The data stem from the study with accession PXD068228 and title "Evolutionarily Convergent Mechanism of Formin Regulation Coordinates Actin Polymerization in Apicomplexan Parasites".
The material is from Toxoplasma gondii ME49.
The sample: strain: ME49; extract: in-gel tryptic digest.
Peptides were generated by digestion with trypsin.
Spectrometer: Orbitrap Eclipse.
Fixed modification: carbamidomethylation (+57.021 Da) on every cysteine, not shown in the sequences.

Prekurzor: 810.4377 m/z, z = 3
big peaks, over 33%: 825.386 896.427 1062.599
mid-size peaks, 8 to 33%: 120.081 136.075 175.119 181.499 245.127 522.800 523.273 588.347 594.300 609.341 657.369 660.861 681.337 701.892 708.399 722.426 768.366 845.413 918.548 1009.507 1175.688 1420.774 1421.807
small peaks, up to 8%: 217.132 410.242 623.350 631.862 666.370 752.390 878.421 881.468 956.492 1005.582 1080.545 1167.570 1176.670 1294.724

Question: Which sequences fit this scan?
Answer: FPPPAVLPVSGLSSALAGSSASFGGR, 85%

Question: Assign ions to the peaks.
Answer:
mz,ion
825.39,y9
896.43,y10
1062.60,b11
1009.51,y11
722.43,b7
768.37,y8
681.34,y7
594.30,y6
918.55,b9
120.08,imm(F)
175.12,y1
1420.77,b15
1175.69,b12
609.34,b6
245.13,b2
217.13,a2
1080.55,y12
1167.57,y13
1005.58,b10
878.42,y10-H2O

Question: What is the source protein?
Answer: Uncharacterized protein (TGME49_286230, S8GGR3), residues 659 to 684.

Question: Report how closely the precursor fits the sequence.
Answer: Calculated m/z 810.4323 implies an error of +6.7 ppm.